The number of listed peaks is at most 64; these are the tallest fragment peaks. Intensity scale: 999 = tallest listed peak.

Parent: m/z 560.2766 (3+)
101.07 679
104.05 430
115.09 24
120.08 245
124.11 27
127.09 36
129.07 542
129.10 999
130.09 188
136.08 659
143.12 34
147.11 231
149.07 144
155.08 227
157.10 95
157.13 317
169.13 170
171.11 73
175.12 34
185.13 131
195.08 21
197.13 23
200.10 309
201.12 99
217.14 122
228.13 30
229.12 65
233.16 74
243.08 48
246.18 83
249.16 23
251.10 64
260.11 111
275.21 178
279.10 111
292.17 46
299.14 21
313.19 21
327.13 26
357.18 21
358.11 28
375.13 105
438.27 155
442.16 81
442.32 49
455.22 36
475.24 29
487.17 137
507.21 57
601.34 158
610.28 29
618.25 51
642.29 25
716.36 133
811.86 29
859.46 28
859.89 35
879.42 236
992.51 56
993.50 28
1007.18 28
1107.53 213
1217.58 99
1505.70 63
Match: GAALMQDLYDYYKK (99%)
Elemental formula: C77H115N17O23S | Theoretical neutral mass: 1677.8072 Da | Precursor mass error: +0.4 ppm | Matched intensity: 75% | Backbone bonds with an ion: 11 of 13 | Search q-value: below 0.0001 | Observed mass: 1677.808 Da | Stretches of unproven order: G1-A2, M5-Q6
Fragment ions:
101.07 a2
104.05 M immonium
129.07 b2
129.10 y1-H2O
130.09 y1-NH3
136.08 Y immonium
147.11 y1
157.13 internal-AL-CO
185.13 internal-AL
200.10 b3
201.12 internal-DL-CO
229.12 internal-DL
251.10 internal-YD-CO
260.11 internal-MQ
275.21 y2
279.10 internal-YD
292.17 internal-YK
299.14 internal-YY-CO
313.19 b4
327.13 internal-YY
357.18 internal-QDL
375.13 internal-MQD
438.27 y3
442.16 internal-YDY
507.21 internal-DLYD
601.34 y4
716.36 y5
879.42 y6
992.51 y7
1107.53 y8
1217.58 y9-H2O

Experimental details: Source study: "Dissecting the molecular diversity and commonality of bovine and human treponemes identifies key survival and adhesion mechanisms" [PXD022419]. Conditions of this sample: material: cell pellet. Enzyme: trypsin. Measurements were performed with Q Exactive as the instrument.